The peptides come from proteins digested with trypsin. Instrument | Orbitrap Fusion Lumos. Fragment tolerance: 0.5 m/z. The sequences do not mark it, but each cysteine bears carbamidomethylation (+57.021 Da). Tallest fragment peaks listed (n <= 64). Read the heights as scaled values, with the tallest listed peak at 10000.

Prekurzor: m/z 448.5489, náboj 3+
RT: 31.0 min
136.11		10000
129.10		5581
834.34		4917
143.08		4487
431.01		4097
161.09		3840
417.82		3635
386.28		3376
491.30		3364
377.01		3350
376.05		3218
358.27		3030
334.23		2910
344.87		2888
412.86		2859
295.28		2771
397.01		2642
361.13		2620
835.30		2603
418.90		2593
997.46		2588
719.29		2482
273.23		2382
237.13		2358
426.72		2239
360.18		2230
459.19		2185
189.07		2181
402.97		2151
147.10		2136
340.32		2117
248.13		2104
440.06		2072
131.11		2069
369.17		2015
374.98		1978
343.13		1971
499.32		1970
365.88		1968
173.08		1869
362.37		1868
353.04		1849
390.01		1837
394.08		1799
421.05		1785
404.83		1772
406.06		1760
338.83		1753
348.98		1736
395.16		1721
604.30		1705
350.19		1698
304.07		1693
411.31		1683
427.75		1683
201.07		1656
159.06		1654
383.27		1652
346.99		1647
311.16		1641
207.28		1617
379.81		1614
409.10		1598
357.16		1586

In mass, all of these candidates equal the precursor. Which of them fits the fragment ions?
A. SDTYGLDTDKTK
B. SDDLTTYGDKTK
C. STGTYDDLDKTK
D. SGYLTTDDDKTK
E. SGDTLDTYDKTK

Candidate C.

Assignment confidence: 99%
Assignments: 136.11 [imm(Y)], 129.10 [y1-H2O], 834.34 [y7], 161.09 [a2], 417.82 [y7++], 491.30 [y4], 376.05 [y3], 997.46 [y8], 719.29 [y6], 360.18 [y6++], 189.07 [b2], 147.10 [y1], 248.13 [y2], 499.32 [y8++], 604.30 [y5], 304.07 [b6-H2O++], 346.99 [b4]